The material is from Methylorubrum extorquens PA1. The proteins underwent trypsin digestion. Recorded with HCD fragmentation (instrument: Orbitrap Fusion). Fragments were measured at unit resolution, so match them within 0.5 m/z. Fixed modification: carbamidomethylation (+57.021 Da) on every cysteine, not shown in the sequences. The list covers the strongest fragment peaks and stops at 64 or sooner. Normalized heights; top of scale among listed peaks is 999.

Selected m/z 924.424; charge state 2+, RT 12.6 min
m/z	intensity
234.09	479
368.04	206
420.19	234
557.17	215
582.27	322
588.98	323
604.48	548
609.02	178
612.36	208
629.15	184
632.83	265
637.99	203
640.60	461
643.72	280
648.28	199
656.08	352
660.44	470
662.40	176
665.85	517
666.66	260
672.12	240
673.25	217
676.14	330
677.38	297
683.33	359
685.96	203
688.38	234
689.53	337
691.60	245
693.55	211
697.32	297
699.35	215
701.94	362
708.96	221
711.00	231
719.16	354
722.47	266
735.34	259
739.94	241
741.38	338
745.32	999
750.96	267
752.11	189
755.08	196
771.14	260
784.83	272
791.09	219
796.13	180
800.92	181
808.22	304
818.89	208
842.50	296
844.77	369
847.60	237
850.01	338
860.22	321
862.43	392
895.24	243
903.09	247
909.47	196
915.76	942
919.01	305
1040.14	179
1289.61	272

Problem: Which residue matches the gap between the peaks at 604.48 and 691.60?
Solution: The difference is 87.12, which corresponds to serine (S), residue mass 87.03.

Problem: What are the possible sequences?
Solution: AGTEAEEAARGNSPSGESK (very strong)

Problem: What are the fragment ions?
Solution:
mz,ion
745.32,y15^2
915.76,p-H2O^2
604.48,y6
234.09,y2
862.43,y9
741.38,b8-H2O
1289.61,y13
691.60,y7
420.19,y4
688.38,b7